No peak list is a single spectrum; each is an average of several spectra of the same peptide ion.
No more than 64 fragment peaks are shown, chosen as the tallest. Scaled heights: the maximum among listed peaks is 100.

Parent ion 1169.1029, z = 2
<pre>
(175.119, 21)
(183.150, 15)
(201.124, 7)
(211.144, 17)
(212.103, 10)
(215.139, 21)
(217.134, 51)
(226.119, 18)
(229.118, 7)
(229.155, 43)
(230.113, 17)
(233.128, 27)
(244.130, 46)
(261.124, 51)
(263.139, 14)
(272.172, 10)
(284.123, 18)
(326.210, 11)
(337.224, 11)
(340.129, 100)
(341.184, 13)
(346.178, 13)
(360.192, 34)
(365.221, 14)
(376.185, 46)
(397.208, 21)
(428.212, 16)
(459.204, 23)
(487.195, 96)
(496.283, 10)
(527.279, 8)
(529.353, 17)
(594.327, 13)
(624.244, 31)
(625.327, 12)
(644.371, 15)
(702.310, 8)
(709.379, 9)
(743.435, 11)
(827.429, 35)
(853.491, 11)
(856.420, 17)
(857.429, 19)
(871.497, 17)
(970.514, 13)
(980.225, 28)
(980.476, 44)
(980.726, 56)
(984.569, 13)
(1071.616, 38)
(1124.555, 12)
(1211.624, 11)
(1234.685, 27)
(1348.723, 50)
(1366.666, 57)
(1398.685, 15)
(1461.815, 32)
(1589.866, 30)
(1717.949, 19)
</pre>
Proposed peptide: VYGNWQQLNYSLQVDQLLR
Probability: 99%
Modifications: none
Formula: C106H161N29O31
Share of listed intensity explained: 21%
Taxon: Escherichia coli
Order not fixed by the main ion series: V1-Y2, G3-W5, Q16-L18
Explained peaks:
y1: 175.119
y4: 529.353
y5: 644.371
y6: 743.435
y7: 871.497
y8: 984.569
y9: 1071.616
y10: 1234.685
y11: 1348.723
y12: 1461.815
y13: 1589.866
y14: 1717.949
b2: 263.139
y7-H2O: 853.491

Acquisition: Taxon: Escherichia coli. The fragmentation method was HCD.